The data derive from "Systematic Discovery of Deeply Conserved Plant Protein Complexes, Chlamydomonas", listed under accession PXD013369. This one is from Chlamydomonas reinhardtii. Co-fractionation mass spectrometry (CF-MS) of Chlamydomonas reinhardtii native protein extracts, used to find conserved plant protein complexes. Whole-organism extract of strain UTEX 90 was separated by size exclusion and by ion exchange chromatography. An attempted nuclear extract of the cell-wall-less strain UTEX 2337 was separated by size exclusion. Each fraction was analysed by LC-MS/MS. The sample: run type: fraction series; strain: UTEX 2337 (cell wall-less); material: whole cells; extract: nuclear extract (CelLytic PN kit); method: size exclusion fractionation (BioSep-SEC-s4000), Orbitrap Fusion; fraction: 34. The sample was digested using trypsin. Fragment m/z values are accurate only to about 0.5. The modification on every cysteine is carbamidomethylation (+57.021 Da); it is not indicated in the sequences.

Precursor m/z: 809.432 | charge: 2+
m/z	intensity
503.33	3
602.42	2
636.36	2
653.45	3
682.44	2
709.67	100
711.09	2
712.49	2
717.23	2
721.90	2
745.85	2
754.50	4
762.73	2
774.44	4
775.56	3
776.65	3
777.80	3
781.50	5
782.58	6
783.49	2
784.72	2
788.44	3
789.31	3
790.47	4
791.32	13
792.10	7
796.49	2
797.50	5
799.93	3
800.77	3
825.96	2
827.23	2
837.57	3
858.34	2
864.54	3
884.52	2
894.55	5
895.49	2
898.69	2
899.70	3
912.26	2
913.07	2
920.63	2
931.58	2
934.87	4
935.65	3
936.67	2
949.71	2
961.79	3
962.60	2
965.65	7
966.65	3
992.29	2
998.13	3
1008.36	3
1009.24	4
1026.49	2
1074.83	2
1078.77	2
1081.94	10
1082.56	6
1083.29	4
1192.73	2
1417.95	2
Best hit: AEPQNLAIVMYALGK
Conf.: very high
Modified residues: none; Molecular formula: C73H120N18O21S; Monoisotopic mass: 1616.8596 Da; Share of listed intensity explained: 45%; Bonds covered: 6 of 14; Measured neutral mass: 1616.849 Da; Order taken from the database: A1-E2, P3-Q4, N5-L6, M10-K15
Assigned peaks:
y13++	709.67
y9	965.65
y8	894.55
y7	781.50
b6	653.45
y9 13C	966.65
b8	837.57
y8 13C	895.49
b6-NH3	636.36
y6	682.44
y11	1192.73
y13	1417.95